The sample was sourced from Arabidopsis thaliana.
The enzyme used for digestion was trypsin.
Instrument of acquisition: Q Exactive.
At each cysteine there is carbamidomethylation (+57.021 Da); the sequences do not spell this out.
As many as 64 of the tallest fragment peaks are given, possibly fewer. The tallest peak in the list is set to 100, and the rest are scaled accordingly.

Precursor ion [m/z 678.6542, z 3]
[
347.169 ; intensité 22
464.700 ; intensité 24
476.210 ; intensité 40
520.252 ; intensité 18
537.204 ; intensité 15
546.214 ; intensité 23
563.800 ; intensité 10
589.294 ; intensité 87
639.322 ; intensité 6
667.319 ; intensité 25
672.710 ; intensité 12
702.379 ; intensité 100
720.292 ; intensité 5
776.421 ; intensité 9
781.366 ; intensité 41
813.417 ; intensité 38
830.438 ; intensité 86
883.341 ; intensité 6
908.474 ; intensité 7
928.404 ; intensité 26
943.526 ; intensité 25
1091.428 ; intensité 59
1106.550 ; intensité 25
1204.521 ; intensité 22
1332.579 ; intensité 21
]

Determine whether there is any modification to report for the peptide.
Yes. Present: oxidation on M8 and dioxidation on M9.

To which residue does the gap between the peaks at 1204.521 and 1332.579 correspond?
Peak-to-peak difference 128.058; matches glutamine (Q), residue mass 128.059.

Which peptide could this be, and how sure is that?
AHPDVFNM[+15.9949]M[+31.9898]LQILEDGR
How sure: 0.90

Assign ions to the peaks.
347.169 is y3, 464.700 is b8^2, 476.210 is y4, 520.252 is b5, 537.204 is b9-H2O^2, 546.214 is b9^2, 589.294 is y5, 639.322 is a6, 667.319 is b6, 702.379 is y6, 781.366 is b7, 813.417 is y7-NH3, 830.438 is y7, 928.404 is b8, 943.526 is y8, 1091.428 is b9, 1106.550 is y9, 1204.521 is b10, 1332.579 is b11